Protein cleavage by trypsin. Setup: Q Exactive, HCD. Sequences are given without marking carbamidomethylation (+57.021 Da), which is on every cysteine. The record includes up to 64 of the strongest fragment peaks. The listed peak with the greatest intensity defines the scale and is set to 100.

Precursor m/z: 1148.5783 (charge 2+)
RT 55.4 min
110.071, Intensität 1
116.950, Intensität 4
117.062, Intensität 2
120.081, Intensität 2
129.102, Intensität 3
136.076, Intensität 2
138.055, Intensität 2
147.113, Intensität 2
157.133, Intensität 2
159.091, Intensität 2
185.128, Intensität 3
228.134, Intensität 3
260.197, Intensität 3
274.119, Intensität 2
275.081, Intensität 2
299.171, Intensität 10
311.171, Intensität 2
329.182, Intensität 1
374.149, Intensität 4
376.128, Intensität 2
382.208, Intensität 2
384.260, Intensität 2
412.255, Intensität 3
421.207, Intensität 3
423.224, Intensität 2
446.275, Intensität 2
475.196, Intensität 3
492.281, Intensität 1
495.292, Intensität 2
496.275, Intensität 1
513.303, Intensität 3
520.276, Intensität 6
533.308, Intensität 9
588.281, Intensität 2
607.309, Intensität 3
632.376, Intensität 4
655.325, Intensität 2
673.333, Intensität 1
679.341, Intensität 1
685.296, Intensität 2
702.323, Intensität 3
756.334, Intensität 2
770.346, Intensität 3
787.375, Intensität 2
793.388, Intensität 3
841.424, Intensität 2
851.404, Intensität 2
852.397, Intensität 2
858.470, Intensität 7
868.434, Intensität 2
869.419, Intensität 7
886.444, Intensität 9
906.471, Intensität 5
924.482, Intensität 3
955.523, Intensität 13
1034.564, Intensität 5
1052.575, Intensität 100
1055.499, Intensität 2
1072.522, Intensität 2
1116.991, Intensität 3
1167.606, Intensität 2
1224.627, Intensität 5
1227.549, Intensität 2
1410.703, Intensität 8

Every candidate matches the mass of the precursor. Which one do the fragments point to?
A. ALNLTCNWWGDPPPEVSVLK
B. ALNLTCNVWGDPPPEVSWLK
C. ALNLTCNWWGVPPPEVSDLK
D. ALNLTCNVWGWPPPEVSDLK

ALNLTCNVWGDPPPEVSWLK (B).

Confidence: near certain
Explained peaks:
* 147.113 = y1
* 260.197 = y2
* 446.275 = y3
* 533.308 = y4
* 632.376 = y5
* 858.470 = y7
* 955.523 = y8
* 1052.575 = y9
* 1167.606 = y10
* 1224.627 = y11
* 1410.703 = y12
* 185.128 = b2
* 299.171 = b3
* 412.255 = b4
* 513.303 = b5
* 673.333 = b6
* 787.375 = b7
* 886.444 = b8
* 1072.522 = b9
* 129.102 = y1-H2O
* 1034.564 = y9-H2O
* 495.292 = b5-H2O
* 496.275 = b5-NH3
* 655.325 = b6-H2O
* 770.346 = b7-NH3
* 868.434 = b8-H2O
* 869.419 = b8-NH3
* 1055.499 = b9-NH3
* 1227.549 = b11-NH3
* 157.133 = a2
* 384.260 = a4
* 228.134 = internal-LN
* 274.119 = internal-SW
* 275.081 = internal-CN
* 311.171 = internal-NLT-H2O
* 329.182 = internal-NLT
* 374.149 = internal-CNV
* 376.128 = internal-TCN
* 421.207 = internal-PPPE
* 423.224 = internal-PPEV
* 475.196 = internal-TCNV
* 520.276 = internal-PPPEV
* 607.309 = internal-PPPEVS
* 159.091 = immonium W